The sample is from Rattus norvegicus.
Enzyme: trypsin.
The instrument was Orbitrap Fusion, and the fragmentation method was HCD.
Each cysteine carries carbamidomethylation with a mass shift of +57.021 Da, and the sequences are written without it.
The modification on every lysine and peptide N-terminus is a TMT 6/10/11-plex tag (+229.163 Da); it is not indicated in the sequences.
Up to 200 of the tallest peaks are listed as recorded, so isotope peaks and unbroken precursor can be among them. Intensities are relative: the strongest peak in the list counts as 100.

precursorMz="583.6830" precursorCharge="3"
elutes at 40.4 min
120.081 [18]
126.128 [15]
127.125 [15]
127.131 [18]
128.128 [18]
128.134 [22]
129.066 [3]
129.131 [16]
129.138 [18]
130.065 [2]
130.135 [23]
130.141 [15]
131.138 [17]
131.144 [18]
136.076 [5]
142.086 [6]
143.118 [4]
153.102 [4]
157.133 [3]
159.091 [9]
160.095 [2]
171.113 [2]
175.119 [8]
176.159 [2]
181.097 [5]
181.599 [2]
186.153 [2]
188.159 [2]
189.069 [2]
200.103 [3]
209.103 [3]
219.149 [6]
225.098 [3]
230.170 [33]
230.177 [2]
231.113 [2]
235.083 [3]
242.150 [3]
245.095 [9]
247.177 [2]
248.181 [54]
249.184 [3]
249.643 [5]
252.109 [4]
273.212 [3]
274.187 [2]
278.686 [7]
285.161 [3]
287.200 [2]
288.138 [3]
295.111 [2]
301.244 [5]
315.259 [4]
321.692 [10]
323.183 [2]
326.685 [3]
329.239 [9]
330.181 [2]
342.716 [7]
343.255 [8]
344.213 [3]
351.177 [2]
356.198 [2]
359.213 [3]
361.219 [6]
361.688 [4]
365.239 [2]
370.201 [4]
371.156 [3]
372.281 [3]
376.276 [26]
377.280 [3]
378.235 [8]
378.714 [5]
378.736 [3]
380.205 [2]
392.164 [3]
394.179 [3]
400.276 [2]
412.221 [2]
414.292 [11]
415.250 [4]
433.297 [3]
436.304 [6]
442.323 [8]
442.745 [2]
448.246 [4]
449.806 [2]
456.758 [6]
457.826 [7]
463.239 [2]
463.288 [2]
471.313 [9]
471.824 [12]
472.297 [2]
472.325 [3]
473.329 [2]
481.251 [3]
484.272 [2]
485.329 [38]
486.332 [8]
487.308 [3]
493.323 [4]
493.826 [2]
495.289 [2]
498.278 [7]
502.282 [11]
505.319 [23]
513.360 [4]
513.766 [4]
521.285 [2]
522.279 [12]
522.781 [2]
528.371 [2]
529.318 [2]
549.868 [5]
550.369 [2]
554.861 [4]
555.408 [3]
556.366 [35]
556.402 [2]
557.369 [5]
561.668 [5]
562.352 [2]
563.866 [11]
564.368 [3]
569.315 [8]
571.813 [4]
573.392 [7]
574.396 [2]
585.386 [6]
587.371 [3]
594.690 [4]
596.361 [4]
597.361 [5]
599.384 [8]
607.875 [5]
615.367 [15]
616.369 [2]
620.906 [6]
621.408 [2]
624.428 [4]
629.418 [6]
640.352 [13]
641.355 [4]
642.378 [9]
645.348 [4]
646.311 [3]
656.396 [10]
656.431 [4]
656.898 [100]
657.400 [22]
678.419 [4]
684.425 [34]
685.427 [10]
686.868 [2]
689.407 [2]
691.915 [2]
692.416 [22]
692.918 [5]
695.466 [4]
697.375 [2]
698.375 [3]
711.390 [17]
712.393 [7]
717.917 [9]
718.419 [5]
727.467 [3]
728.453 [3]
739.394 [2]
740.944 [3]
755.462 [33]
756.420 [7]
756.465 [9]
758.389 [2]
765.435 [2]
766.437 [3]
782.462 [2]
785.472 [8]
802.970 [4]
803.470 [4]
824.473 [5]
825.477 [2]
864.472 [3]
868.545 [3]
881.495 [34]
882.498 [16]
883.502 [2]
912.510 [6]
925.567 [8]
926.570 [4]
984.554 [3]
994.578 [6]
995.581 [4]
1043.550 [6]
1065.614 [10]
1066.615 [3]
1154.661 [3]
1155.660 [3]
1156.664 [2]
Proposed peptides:
- LAAAQAIGLAAAHSVR 0.99
Mods: only the fixed ones
Calculated mass: 1748.0260 Da
Bonds covered: 15 of 15
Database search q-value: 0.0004
Source protein: Biogenesis of lysosome-related organelles complex 1 subunit 3 (Bloc1s3, D4A3V6)
Residues: 170-185
Order not fixed by the main ion series: none
Identified fragments: 175.119: y1, 274.187: y2, 361.219: y3, 498.278: y4, 249.643: y4^2+, 569.315: y5, 285.161: y5^2+, 640.352: y6, 711.390: y7, 356.198: y7^2+, 824.473: y8, 881.495: y9, 994.578: y10, 1065.614: y11, 343.255: b1, 414.292: b2, 485.329: b3, 556.366: b4, 684.425: b5, 755.462: b6, 868.545: b7, 925.567: b8, 481.251: y4-NH3, 864.472: y9-NH3, 315.259: a1, 528.371: a4, 656.431: a5, 727.467: a6, 242.150: int(AIG), 351.177: int(AAAH), 230.170: whole tag, 126.128: reporter ion, 127.125: reporter ion, 127.131: reporter ion, 128.128: reporter ion, 128.134: reporter ion, 129.131: reporter ion, 129.138: reporter ion, 130.135: reporter ion, 130.141: reporter ion, 131.138: reporter ion, 131.144: reporter ion, 486.332: b3 M+1, 557.369: b4 M+1, 641.355: y6 M+1, 685.427: b5 M+1, 712.393: y7 M+1, 756.465: b6 M+1, 825.477: y8 M+1, 882.498: y9 M+1, 883.502: y9 M+2, 926.570: b8 M+1, 995.581: y10 M+1, 1066.615: y11 M+1